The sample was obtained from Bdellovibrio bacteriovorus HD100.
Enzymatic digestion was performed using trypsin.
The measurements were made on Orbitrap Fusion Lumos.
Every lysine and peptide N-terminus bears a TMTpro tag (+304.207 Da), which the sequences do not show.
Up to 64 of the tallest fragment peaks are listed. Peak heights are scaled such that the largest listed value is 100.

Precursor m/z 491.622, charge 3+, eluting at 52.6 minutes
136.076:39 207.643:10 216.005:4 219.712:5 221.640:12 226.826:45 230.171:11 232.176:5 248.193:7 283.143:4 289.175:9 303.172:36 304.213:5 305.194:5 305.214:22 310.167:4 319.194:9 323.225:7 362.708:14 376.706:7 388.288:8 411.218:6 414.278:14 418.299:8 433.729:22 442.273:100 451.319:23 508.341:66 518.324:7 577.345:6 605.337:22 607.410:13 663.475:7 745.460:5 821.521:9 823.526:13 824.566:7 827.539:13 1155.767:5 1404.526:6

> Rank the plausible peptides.
1) HYFNVGK (confident)

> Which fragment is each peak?
b1 at 442.273, y2 at 508.341, immonium Y at 136.076, b2²⁺ at 303.172, y1 at 451.319, b4²⁺ at 433.729, b2 at 605.337, whole tag at 305.214, a1 at 414.278, y3 at 607.410, b1²⁺ at 221.640, b3²⁺ at 376.706, a2 at 577.345

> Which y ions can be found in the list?
y1, y2 and y3.

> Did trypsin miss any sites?
None present.

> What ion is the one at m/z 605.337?
You are looking at b2 at m/z 605.337, which corresponds to the first 2 residues (HY), charge 1+.